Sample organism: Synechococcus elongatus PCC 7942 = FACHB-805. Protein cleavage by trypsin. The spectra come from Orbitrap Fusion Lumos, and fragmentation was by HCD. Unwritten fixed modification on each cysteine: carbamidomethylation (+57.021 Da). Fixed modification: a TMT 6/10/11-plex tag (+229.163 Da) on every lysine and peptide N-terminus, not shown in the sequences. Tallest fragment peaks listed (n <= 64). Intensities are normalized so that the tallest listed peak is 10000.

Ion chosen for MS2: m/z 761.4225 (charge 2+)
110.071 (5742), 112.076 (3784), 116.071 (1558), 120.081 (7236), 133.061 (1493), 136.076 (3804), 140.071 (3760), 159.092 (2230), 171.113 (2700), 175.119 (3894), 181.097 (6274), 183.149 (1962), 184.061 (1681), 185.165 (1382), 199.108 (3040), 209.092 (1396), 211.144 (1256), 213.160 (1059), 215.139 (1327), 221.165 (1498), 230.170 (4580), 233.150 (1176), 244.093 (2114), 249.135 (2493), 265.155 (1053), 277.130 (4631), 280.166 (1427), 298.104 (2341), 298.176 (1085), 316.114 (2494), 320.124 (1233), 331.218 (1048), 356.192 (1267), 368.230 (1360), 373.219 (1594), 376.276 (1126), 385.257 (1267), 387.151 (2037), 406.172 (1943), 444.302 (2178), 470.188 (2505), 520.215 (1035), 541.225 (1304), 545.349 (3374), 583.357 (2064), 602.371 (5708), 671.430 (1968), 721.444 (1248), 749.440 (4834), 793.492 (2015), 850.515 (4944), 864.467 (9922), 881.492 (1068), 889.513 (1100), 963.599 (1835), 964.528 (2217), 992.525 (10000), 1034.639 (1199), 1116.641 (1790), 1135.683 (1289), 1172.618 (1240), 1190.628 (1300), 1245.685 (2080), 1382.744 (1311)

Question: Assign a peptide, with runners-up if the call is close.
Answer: TLTGFDQPTVIT
Assignment confidence: 99%

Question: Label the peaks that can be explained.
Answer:
mz,ion
233.150,y2+
331.218,b1+
444.302,b2+
545.349,b3+
602.371,b4+
749.440,b5+
864.467,b6+
992.525,b7+
1190.628,b9+
215.139,y2-H2O+
1172.618,b9-H2O+
721.444,a5+
964.528,a7+
280.166,internal PTV-H2O
298.176,internal PTV
320.124,internal GFD
120.081,imm F
230.170,cleaved tag

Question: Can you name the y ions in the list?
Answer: y2.

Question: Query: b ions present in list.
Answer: b1, b2, b3, b4, b5, b6, b7 and b9.

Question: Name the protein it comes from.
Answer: phosphoglucomutase (alpha-D-glucose-1,6-bisphosphate-dependent) (Synpcc7942_0156, Q31RY1), residues 532 to 543.

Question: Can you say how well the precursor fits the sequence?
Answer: The m/z should be 761.4217 in theory, so the error is +1.0 ppm.